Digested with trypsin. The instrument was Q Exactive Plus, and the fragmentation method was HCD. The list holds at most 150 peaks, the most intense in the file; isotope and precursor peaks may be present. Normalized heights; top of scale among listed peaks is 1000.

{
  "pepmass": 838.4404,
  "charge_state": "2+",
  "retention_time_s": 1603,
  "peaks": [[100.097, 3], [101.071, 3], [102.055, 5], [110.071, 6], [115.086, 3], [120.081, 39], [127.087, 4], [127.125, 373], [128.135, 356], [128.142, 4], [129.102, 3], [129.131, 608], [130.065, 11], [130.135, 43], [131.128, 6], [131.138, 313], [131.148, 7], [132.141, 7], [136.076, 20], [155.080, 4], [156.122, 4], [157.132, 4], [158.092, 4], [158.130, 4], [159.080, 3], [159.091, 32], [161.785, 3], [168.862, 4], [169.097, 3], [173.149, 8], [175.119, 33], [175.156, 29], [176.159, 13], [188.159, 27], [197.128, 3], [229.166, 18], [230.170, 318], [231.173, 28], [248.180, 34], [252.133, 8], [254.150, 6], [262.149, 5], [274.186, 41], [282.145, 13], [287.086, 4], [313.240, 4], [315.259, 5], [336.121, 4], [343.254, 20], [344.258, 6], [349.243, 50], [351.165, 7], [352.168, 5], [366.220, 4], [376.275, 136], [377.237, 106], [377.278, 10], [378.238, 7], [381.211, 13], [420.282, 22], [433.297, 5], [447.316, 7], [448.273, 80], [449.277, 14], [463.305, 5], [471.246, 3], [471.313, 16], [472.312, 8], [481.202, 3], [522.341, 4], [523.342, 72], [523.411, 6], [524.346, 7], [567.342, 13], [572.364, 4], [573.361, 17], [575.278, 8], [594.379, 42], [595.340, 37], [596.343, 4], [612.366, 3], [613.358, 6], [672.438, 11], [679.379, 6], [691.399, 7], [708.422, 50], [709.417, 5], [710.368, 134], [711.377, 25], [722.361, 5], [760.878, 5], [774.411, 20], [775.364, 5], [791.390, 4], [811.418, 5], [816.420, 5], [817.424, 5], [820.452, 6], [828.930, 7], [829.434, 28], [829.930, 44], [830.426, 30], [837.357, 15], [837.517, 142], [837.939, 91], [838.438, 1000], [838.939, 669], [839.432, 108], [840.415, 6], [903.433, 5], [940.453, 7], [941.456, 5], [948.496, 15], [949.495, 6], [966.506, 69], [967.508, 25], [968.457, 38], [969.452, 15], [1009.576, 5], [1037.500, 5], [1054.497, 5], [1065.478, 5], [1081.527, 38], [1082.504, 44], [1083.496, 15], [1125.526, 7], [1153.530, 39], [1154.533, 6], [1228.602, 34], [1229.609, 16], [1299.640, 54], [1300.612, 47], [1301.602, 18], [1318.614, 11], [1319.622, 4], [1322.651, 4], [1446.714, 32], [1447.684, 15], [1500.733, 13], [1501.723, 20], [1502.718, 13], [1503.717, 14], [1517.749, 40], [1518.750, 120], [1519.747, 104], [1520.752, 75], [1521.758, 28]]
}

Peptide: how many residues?
10 residues long.

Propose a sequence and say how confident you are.
[TMT6plex]-FAFDEENAFK[TMT6plex]
Estimated confidence: confident
Alternatives: none in contention

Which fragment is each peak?
- 376.275: y1
- 523.342: y2
- 594.379: y3
- 708.422: y4
- 966.506: y6
- 1081.527: y7
- 1228.602: y8
- 1299.640: y9
- 377.237: b1
- 448.273: b2
- 595.340: b3
- 710.368: b4
- 968.457: b6
- 1082.504: b7
- 1153.530: b8
- 1300.612: b9
- 691.399: y4-NH3
- 948.496: y6-H2O
- 1065.478: b7-NH3
- 349.243: a1
- 420.282: a2
- 567.342: a3
- 940.453: a6
- 1054.497: a7
- 829.434: p-H2O(2+)
- 829.930: p-NH3(2+)
- 838.438: p(2+)
- 102.055: immonium E
- 120.081: immonium F
- 230.170: intact tag
- 127.125: reporter ion
- 128.135: reporter ion
- 128.142: reporter ion
- 129.131: reporter ion
- 130.135: reporter ion
- 131.138: reporter ion
- 131.148: reporter ion
- 132.141: reporter ion 13C
- 231.173: intact tag 13C
- 377.278: y1 13C
- 378.238: b1 13C
- 449.277: b2 13C
- 524.346: y2 13C
- 596.343: b3 13C
- 711.377: b4 13C
- 830.426: p-NH3(2+) 13C
- 838.939: p(2+) 13C
- 941.456: a6 13C
- 949.495: y6-H2O 13C
- 967.508: y6 13C
- 969.452: b6 13C
- 1154.533: b8 13C
- 1229.609: y8 13C

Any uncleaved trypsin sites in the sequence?
It has none.